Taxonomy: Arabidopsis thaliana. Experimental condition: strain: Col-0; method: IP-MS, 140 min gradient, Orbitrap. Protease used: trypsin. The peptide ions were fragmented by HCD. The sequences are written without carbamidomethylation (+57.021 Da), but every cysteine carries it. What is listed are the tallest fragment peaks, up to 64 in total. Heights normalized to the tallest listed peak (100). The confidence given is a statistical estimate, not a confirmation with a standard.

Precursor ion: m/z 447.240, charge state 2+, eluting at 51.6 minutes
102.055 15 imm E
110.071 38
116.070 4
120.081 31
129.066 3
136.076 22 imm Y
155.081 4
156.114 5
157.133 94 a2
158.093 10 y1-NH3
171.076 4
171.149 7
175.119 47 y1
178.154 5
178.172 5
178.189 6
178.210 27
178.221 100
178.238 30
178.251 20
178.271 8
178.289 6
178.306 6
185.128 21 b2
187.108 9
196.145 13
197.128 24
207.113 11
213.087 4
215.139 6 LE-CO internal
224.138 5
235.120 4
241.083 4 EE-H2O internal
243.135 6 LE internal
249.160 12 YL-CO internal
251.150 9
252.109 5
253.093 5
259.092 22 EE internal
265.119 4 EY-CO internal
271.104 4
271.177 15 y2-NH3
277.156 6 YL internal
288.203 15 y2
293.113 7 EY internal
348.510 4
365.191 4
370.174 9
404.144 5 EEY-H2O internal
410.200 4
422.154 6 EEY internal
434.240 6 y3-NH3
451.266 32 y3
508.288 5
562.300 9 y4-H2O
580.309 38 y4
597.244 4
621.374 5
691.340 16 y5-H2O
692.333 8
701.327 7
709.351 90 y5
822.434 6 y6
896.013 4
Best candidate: ALEEYLR
Reliability: firm, 99%
Modified residues: none; Elemental formula: C40H64N10O13; Bonds covered: 6 of 6; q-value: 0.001; Order not shown by the fragments: none